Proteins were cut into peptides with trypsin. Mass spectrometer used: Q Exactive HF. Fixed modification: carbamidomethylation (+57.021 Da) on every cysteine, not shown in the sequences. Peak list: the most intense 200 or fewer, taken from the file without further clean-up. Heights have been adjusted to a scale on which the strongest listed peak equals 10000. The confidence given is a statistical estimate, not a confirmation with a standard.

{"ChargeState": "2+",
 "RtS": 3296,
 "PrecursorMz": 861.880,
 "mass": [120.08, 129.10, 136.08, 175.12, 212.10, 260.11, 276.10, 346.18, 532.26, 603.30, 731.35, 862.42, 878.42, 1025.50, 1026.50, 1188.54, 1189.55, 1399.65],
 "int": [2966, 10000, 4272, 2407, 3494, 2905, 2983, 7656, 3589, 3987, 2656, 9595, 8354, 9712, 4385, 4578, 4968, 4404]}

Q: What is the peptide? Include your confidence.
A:
1. VCM(+15.99)QYFFQAWGNR [very high]

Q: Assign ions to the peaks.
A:
120.08 → imm F
136.08 → imm Y
175.12 → y1
260.11 → b2
276.10 → int. M(+15.99)Q
346.18 → y3
532.26 → y4
603.30 → y5
878.42 → y7
1025.50 → y8
1026.50 → y8 isotope
1188.54 → y9
1189.55 → y9 isotope
1399.65 → y11-CH4SO

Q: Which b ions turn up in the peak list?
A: b2.

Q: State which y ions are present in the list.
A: y1, y3, y4, y5, y7, y8 and y9.